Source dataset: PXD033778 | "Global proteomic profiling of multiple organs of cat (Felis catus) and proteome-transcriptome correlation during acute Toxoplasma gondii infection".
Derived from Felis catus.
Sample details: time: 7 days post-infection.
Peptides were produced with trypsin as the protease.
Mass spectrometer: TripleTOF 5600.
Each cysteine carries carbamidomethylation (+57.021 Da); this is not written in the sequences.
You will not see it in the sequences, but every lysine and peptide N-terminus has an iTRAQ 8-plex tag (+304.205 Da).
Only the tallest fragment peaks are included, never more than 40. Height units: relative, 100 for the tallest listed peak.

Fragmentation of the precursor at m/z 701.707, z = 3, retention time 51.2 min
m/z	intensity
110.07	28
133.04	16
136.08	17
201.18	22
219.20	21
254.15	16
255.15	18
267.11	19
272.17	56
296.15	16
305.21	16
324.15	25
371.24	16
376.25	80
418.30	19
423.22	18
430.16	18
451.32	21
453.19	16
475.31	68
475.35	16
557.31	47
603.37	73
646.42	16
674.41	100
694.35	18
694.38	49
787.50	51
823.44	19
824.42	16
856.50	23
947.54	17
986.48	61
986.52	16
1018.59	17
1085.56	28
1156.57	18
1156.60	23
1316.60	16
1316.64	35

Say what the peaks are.
y2+ +PR (272.17), y3+ +V (371.24), y4+ +W (557.31), y5+ +H (694.38), y7+ +YE (986.48), y8+ +V (1085.56), y9+ +A (1156.60), y10+ +C (1316.60), b1+ +A (376.25), b2+ +V (475.31), b3+ +Q (603.37), b4+ +A (674.41), b5+ +L (787.50), b6+ +C (947.54), y2-NH3+ (255.15), a4+ (646.42), int(EH) (267.11), int(HW) (324.15), Imm-H (110.07), Imm-Y (136.08)

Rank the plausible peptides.
1. AVQALCAVYEHWVPR (prob. 0.99)

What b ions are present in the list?
b1, b2, b3, b4, b5 and b6.

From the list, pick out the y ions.
y2, y3, y4, y5, y7, y8, y9 and y10.

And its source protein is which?
UDP-glucose 6-dehydrogenase (UGDH, A0ABI7YGM7), residues 191 to 205.